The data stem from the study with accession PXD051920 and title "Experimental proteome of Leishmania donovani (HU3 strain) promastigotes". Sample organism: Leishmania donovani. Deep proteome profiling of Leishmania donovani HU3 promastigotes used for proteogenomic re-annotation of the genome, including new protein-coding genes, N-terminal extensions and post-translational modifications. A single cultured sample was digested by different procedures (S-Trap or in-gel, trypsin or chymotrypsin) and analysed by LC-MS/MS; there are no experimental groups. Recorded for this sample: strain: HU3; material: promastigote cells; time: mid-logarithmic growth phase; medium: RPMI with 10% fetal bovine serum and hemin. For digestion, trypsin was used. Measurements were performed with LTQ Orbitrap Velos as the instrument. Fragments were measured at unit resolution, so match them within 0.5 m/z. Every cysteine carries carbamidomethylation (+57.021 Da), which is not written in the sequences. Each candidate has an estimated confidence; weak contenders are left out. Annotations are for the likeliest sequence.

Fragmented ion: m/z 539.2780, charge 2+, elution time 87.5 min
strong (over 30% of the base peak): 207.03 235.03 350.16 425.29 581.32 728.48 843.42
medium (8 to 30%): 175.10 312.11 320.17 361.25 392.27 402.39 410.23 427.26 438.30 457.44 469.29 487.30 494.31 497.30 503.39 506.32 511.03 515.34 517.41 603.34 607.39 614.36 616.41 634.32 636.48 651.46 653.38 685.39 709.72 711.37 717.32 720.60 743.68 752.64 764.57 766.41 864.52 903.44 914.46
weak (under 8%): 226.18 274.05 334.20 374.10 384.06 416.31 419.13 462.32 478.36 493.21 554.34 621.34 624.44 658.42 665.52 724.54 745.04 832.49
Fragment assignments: 175.10 is y1, 312.11 is y2, 425.29 is y3, 581.32 is y5, 728.48 is y6, 843.42 is y7, 914.46 is y8, 235.03 is b2, 350.16 is b3, 497.30 is b4, 554.34 is b5, 653.38 is b6, 766.41 is b7, 903.44 is b8, 711.37 is y6-NH3, 207.03 is a2
Candidate: YADFGVLHR
Reliability: firm
Modifications: none; Formula: C50H72N14O13; Error: +1.0 ppm; Share of listed intensity explained: 51%; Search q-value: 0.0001